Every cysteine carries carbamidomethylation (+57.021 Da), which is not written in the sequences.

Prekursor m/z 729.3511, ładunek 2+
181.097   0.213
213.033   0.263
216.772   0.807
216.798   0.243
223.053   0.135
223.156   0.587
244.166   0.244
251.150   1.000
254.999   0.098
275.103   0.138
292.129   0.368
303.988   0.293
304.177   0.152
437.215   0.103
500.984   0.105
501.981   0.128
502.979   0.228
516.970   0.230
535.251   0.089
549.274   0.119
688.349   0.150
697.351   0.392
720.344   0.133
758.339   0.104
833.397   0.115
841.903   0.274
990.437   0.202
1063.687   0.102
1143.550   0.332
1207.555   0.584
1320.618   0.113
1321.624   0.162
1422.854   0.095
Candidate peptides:
1. HLADTIEEGTM[+15.9949]PK [probable]
Mods: oxidation on M11
Mass error: +0.6 ppm
Explained intensity: 44%
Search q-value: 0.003
Source protein: Guanine nucleotide-binding protein (G protein), alpha transducing activity polypeptide 1 (gnat1, Q90WX6)
Stretches of unproven order: H1-L2, A3-D4, T5-E8, G9-M11, P12-K13
Fragment ions:
a2	223.16
y2	244.17
b2	251.15
b3-H2O	304.18
b4	437.22
y5	549.27
precursor-CH4SO++	697.35
precursor-H2O++	720.34
y11-CH4SO	1143.55
y11	1207.56

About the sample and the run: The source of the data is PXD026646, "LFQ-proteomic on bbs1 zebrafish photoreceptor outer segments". Source species: Danio rerio. Recorded for this sample: material: photoreceptor outer segments (retina); genotype: wild type sibling; time: adult, 5 months; extract: sucrose gradient enriched outer segments. The protein sample was treated with trypsin for digestion. Run on Q Exactive HF, fragmented with HCD.